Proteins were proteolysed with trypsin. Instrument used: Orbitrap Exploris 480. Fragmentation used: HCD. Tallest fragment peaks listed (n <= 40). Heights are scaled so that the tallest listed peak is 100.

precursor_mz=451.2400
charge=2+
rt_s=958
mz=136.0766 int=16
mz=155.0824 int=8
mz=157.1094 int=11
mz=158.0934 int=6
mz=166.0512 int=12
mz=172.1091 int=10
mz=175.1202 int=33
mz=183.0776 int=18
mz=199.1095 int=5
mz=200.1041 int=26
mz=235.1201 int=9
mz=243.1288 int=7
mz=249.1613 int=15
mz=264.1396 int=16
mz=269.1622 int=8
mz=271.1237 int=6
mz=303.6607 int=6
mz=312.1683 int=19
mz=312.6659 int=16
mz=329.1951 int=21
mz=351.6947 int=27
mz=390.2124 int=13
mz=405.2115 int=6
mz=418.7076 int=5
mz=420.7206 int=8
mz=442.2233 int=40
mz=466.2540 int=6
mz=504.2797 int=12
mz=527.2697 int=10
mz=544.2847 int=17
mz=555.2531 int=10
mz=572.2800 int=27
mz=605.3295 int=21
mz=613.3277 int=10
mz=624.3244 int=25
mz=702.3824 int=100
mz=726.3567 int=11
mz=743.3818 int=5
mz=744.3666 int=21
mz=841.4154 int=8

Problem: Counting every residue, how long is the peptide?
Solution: 8 amino acid residues.

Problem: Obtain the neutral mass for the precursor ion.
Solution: The expression (m/z − 1.00728) × 2 evaluates to 900.465 Da.

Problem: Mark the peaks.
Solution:
| m/z | ion |
|---|---|
| 702.3824 | y6 |
| 175.1202 | y1 |
| 351.6947 | y6(2+) |
| 200.1041 | b2 |
| 605.3295 | y5 |
| 183.0776 | b2-17 |
| 504.2797 | y4 |
| 157.1094 | y1-18 |
| 172.1091 | a2 |
| 269.1622 | a3 |
| 158.0934 | y1-17 |
| 405.2115 | y3 |
| 199.1095 | internal PT |

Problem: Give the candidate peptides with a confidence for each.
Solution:
* AQPTVTER (98%)